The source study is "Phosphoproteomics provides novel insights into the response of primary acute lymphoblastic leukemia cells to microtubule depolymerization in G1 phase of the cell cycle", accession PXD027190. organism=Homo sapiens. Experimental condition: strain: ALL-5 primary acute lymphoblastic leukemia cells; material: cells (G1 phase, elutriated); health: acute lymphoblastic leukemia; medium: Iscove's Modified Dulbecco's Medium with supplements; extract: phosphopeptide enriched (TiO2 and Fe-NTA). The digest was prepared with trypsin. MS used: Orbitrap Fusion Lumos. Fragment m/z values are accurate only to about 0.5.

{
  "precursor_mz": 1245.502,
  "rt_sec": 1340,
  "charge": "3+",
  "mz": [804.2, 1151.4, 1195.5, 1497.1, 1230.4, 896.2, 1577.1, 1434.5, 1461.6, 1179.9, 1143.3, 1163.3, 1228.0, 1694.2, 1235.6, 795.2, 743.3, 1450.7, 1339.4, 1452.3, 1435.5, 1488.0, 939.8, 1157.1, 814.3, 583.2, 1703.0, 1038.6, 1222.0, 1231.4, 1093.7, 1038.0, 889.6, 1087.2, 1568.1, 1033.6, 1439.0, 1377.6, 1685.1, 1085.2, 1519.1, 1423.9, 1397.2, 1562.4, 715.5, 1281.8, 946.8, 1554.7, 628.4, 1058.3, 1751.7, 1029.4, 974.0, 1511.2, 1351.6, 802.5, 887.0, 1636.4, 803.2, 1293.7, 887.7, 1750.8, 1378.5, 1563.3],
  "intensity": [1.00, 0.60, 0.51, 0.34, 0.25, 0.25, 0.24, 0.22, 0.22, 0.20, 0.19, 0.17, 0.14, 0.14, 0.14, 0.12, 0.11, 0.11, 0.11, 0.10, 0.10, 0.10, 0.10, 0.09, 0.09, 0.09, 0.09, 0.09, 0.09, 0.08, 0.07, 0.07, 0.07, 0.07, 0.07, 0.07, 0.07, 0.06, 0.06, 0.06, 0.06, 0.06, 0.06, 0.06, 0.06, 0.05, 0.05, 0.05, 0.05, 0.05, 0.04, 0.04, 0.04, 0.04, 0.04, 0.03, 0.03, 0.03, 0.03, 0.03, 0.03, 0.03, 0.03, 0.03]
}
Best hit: [TMT6plex]-TPSLSSSGSSDGGTRPS[Phospho]SSQQGFGDDEAC[Carbamidomethyl]SM[Oxidation]DTN, probability 40%; alternatively [TMT6plex]-TPSLSSSGSSDGGTRPSSS[Phospho]QQGFGDDEAC[Carbamidomethyl]SM[Oxidation]DTN, probability 25%; alternatively [TMT6plex]-TPSLSSSGSSDGGTRPSS[Phospho]SQQGFGDDEAC[Carbamidomethyl]SM[Oxidation]DTN, probability 20%
These differ only in where the modification sits.
Protein's organism: Homo sapiens; Observed mass: 3733.484 Da
Ions assigned for the leading candidate: y(5)+ = 583.2; y(6)+ = 743.3; y(7)+ = 814.3; y(9)+ = 1058.3; y(11)+ = 1230.4; y(12)+ = 1377.6; y(13)+ = 1434.5; y(20)++ = 1143.3; y(22)++ = 1222.0; y(25)++ = 1351.6; y(33)++ = 1703.0; b(4)+ = 628.4; b(5)+ = 715.5; b(6)+ = 802.5; b(7)+ = 889.6; b(9)+ = 1033.6; b(11)+ = 1235.6; b(14)+ = 1450.7; b(15)++ = 804.2; b(20)++ = 1087.2; b(21)++ = 1151.4; b(22)++ = 1179.9; b(24)++ = 1281.8; b(25)++ = 1339.4; b(28)++ = 1497.1; b(29)++ = 1577.1; b(32)++ = 1751.7; b(17)-H3PO4++ = 887.0; b(19)-H3PO4++ = 974.0; b(20)-H3PO4++ = 1038.0; b(27)-H2O++ = 1452.3; y(11)+ isotope = 1231.4; y(12)+ isotope = 1378.5; y(13)+ isotope = 1435.5